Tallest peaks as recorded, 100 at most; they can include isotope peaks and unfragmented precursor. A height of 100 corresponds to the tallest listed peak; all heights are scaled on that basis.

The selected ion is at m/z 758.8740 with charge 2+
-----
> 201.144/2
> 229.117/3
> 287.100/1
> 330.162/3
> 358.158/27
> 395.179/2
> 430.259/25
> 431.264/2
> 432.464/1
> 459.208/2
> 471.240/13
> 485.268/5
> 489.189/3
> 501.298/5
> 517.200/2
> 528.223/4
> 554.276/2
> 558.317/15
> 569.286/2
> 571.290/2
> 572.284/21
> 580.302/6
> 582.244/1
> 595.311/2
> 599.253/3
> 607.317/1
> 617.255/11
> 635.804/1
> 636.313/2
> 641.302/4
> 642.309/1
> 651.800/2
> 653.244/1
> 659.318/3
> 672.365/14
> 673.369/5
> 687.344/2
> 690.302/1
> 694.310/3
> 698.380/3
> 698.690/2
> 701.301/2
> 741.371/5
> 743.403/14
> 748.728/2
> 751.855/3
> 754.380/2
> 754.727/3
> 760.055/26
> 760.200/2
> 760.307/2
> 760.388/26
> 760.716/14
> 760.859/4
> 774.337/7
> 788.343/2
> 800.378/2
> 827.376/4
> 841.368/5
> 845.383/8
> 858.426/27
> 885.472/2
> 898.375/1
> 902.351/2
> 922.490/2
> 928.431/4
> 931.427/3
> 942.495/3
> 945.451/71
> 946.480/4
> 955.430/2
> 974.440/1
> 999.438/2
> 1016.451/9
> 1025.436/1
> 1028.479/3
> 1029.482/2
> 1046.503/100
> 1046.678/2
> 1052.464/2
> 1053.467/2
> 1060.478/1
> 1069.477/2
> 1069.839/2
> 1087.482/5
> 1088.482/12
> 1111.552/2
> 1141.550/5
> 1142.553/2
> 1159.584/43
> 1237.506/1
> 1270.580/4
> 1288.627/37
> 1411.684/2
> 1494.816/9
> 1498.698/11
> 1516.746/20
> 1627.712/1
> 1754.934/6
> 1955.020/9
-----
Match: DIEITSDANGAPSVK (prob. 99%)
Modifications: none
Elemental formula: C63H105N17O26
Theoretical neutral mass: 1515.7417 Da
Mass error: -5.4 ppm
Bond coverage: 10 of 14
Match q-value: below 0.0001
Protein match: Fatty acid synthase subunit alpha (PDIGIT_LOCUS13350, A0A9W4UQV6)
Species: Periconia digitata
Peak assignments:
229.117 → b2
330.162 → a3
358.158 → b3
430.259 → y4
431.264 → y4 isotope
471.240 → b4
501.298 → y5
554.276 → b5-H2O
558.317 → y6
571.290 → y12-H2O 2+
572.284 → b5
580.302 → y12 2+
635.804 → y13-H2O 2+
636.313 → y13-NH3 2+
641.302 → b6-H2O
642.309 → b6-H2O isotope
659.318 → b6
672.365 → y7
673.369 → y7 isotope
743.403 → y8
774.337 → b7
827.376 → b8-H2O
845.383 → b8
858.426 → y9
928.431 → y10-NH3
945.451 → y10
1016.451 → b10
1028.479 → y11-H2O
1029.482 → y11-H2O isotope
1046.503 → y11
1069.477 → b11-H2O
1087.482 → b11
1159.584 → y12
1288.627 → y13
1516.746 → p

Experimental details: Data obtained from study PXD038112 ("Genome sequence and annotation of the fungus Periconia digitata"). The sample is from Periconia digitata. Mycelium ground in liquid nitrogen, sequential Tris/NaCl/urea/guanidine extraction, reduction, alkylation, trypsin digestion, C18 cleanup; nanoUHPLC timsTOF Pro PASEF DDA, Aurora C18 column, 57 min gradient. Digestion: trypsin. Instrument used: timsTOF Pro.